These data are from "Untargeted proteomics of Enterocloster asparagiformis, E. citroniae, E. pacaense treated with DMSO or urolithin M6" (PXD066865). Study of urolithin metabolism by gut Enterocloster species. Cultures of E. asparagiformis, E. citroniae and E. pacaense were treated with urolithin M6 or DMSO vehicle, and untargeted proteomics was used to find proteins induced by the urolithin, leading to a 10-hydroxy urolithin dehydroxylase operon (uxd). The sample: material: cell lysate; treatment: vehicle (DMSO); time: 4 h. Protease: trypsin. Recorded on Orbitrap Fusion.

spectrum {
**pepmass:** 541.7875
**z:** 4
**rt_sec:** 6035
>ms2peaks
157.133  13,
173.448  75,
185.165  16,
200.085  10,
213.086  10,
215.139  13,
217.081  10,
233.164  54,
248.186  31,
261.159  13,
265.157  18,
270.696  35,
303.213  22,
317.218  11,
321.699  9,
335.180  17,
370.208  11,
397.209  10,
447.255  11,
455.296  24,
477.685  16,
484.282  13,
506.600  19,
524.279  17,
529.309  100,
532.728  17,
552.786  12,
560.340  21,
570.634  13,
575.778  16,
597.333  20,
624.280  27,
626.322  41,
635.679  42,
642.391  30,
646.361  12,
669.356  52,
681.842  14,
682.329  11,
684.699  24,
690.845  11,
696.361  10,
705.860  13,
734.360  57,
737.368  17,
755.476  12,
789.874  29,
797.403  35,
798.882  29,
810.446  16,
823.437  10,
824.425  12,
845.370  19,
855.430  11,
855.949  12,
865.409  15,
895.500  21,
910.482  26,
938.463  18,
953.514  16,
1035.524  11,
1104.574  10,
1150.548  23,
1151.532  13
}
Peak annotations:
m/z 317.218: y3
m/z 696.361: y6
m/z 797.403: y7
m/z 910.482: y8
m/z 524.279: y9 2+
m/z 1104.574: y10
m/z 552.786: y10 2+
m/z 626.322: y11 2+
m/z 690.845: y12 2+
m/z 734.360: y13 2+
m/z 798.882: y14 2+
m/z 855.430: y15 2+
m/z 455.296: b4
m/z 681.842: y12-H2O 2+
m/z 682.329: y12-NH3 2+
m/z 789.874: y14-H2O 2+
m/z 895.500: b8-H2O
Proposed peptide: LKNVLESEFGHITYTDAVK - high, 99%
Modifications: none
Calculated monoisotopic mass: 2163.1212 Da
Mass error: -0.1 ppm
Share of listed intensity explained: 27%
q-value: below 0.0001
Precursor neutral mass: 2163.121 Da